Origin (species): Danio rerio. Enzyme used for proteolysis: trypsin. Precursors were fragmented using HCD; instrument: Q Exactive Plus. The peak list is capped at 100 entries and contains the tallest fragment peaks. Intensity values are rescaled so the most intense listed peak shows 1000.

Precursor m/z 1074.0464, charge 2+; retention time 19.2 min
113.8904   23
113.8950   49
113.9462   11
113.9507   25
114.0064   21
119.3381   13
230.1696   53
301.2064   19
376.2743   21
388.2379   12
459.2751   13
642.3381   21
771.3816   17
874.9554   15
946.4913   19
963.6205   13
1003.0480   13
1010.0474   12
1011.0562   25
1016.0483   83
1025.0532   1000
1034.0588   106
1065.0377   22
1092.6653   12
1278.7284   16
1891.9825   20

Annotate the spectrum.
376.2743 y1 +K(tmt)
963.6205 y4 +K(tmt)TE
1092.6653 y5 +E
1278.7284 y7 +GE
301.2064 b1 +(tmt)-A
388.2379 b2 +S
459.2751 b3 +A
874.9554 y13-H3PO4(2+)
642.3381 b6-H3PO4
771.3816 b7-H3PO4
1025.0532 parent-H3PO4(2+)
1065.0377 parent-H2O(2+)
230.1696 tag ion

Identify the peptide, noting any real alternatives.
(tmt)-ASAGGS(ph)EGEEK(tmt)TEK(tmt)
Assignment confidence: very high, 99%

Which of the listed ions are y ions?
y1, y4, y5 and y7.

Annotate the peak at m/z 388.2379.
m/z 388.2379 corresponds to b2, i.e. the first 2 residues (AS), charge 1+.

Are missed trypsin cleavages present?
Missed cleavages: 1; C-terminal to K11.